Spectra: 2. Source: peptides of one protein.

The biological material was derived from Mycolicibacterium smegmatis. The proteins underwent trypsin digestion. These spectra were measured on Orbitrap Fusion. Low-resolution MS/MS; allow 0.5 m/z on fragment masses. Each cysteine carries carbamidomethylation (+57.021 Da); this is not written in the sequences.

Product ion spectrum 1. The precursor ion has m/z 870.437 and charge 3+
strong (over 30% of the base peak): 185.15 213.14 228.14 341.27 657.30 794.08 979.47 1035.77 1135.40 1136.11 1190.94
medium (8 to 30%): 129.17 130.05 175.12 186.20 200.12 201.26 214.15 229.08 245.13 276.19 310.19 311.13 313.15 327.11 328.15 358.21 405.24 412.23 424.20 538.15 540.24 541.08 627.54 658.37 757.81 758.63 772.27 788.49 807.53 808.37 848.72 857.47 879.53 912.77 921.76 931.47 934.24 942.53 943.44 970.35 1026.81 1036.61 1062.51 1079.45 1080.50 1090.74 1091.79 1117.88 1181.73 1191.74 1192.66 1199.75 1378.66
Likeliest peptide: IVQAQIDEVVHNAIHGLDHDEEK
Reliability: 0.99
Labelled peaks:
ion	m/z
y1-H2O	129.17
a2	185.15
b2	213.14
y2	276.19
a3	313.15
b3	341.27
y3	405.24
b4	412.23
b5 or y9++	540.24
y5	657.30
y5 isotope	658.37
y13++	757.81
y6	772.27
y14++	807.53
b8-H2O	879.53
y16++	921.76
y8	942.53
y18++	1035.77
y9	1079.45
y9 isotope	1080.50
y20++	1135.40

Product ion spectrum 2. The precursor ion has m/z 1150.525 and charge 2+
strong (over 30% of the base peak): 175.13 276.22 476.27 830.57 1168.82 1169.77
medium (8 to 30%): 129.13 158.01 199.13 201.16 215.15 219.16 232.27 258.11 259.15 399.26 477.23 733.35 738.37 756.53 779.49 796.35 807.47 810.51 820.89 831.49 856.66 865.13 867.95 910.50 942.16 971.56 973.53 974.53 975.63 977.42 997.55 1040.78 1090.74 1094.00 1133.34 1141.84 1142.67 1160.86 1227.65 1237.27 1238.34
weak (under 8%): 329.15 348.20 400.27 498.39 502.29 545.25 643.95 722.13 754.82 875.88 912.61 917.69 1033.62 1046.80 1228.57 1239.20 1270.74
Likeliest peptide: FAEQLAEQGSSREEFDAETR
Reliability: 0.99
Labelled peaks:
ion	m/z
y1	175.13
b2-H2O	201.16
b2	219.16
y2-H2O	258.11
y2	276.22
b3	348.20
y4 or b4	476.27
y6	738.37
y13++	756.53
y14++	820.89
y15++	856.66
b9	974.53
a10	1033.62
precursor-H2O++	1141.84

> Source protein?
Trigger factor (tig, A0R199).

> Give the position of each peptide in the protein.
IVQAQIDEVVHNAIHGLDHDEEK (302-324), FAEQLAEQGSSREEFDAETR (325-344).

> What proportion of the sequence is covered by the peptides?
Of the 469 residues in the protein, the peptides cover 43, or 9%.